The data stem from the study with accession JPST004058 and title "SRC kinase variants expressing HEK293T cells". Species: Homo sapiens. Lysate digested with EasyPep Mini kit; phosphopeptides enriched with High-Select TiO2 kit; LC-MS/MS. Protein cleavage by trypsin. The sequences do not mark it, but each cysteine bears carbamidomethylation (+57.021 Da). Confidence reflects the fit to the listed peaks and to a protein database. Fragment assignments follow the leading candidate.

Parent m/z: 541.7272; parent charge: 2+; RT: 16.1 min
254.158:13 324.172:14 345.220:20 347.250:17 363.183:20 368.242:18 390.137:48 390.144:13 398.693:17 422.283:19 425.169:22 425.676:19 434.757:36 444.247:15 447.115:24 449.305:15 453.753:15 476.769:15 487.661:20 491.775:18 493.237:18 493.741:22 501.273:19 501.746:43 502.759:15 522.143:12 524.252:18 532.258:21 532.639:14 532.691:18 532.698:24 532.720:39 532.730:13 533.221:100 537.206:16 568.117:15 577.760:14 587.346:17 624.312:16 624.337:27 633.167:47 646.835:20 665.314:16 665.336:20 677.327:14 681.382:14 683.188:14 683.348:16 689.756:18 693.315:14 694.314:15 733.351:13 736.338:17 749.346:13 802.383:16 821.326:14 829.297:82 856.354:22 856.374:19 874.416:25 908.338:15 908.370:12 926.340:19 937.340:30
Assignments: y2 = 390.14, y3 = 633.17, y5 = 829.30, y6 = 926.34, b2 = 254.16, b5 = 693.32, a5 = 665.31, precursor-H2O++ = 532.72, precursor-NH3++ = 533.22, internal-PPVY[+79.9663] = 537.21, internal-PVY[+79.9663]Y[+79.9663] = 683.19
Putative IDs:
- RPPVY[+79.9663]Y[+79.9663]K: 95%
Modified residues: phosphorylation on Y5 and phosphorylation on Y6; Formula: C45H69N11O16P2; Mass error: -0.0 ppm; Share of listed intensity explained: 27%; Cleavages seen: 4 of 6; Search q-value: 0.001; Organism: Homo sapiens; Residues whose order the peaks leave open: P3-V4, Y6-K7